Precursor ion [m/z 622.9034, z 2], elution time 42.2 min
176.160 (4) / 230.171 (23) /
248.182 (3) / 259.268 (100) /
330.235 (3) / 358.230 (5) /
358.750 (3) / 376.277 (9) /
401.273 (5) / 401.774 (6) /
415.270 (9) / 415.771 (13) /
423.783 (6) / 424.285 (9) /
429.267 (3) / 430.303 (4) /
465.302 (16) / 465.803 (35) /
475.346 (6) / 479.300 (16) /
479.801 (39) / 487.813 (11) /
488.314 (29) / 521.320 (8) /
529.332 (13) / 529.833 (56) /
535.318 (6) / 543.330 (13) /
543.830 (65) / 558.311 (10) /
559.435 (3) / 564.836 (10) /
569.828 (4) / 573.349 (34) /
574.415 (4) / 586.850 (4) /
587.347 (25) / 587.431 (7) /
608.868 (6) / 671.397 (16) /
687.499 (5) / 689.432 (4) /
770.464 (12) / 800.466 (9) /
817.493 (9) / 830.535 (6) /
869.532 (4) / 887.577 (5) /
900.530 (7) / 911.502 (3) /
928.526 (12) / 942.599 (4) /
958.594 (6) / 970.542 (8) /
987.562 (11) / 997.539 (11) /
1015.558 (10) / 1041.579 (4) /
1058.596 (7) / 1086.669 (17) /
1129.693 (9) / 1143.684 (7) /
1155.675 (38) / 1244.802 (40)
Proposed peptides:
* (+229.16)-QAELVVK(+229.16) (90%)
Calculated monoisotopic mass: 1243.7906 Da
Matched intensity: 17%
Backbone bonds with an ion: 6 of 6
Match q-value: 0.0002
Precursor neutral mass: 1243.792 Da
Explained peaks:
376.277 → y1 +K(+229.16)
475.346 → y2 +V
574.415 → y3 +V
687.499 → y4 +L
887.577 → y6 +AE
358.230 → b1 +(+229.16)-Q
429.267 → b2 +A
558.311 → b3 +E
671.397 → b4 +L
770.464 → b5 +V
869.532 → b6 +V
330.235 → a1
401.273 → a2
1244.802 → parent
230.171 → tag ion

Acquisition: The sample analysed here came from Bacillus subtilis PY79. Sample details: strain: PY79; material: mature spores; extract: high pH reversed-phase peptide fraction; fraction: 4. For digestion, trypsin was used. MS used: Orbitrap Fusion.